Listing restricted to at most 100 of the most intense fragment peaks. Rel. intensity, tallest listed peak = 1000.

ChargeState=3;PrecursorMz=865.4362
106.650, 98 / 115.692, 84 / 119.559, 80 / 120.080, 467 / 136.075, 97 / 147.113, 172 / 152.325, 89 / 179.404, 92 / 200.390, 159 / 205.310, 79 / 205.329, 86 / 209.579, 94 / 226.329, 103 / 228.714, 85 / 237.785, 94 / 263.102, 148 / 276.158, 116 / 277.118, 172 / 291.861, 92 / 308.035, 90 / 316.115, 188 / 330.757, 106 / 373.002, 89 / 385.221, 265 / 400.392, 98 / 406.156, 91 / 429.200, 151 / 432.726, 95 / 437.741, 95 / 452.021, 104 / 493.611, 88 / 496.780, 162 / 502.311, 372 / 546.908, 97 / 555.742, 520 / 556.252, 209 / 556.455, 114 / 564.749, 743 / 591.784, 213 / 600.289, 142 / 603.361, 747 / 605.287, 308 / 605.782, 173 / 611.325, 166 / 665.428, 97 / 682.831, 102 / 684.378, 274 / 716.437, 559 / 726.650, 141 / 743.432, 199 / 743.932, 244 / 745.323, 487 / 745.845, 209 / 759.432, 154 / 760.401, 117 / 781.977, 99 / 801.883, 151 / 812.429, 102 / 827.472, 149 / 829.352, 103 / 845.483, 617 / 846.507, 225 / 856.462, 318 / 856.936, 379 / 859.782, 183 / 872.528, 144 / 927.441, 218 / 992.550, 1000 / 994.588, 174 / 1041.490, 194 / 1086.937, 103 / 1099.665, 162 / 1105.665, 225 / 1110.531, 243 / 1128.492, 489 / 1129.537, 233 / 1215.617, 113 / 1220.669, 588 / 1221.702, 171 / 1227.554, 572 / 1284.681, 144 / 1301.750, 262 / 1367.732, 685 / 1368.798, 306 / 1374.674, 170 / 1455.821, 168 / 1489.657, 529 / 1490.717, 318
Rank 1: N[Deamidated]RIPESGGDNSVFDIFELTGAARK (0.99)
Theoretical neutral mass: 2593.2772 Da; Error: +3.7 ppm; Bonds covered: 12 of 23; Precursor neutral mass: 2593.287 Da
Peak labels:
mz,ion
120.080,imm. F
147.113,y1
263.102,internal FD
277.118,internal FE
385.221,b3
496.780,y9^2
502.311,y5
555.742,b11-H2O^2
564.749,b11^2
603.361,y6
605.287,b12-H2O^2
605.782,b12-NH3^2
611.325,b5
684.378,y12^2
716.437,y7
745.323,b14^2
801.883,b15^2
827.472,y8-H2O
845.483,y8
992.550,y9
1128.492,b11
1220.669,y11
1227.554,b12
1367.732,y12
1489.657,b14

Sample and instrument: Organism of origin: Homo sapiens. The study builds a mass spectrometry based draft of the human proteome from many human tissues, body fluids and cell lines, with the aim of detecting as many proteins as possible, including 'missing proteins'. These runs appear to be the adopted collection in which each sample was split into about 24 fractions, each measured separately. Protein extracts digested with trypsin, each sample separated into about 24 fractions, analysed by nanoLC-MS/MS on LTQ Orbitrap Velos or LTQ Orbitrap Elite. The technique used to fragment the peptides was HCD.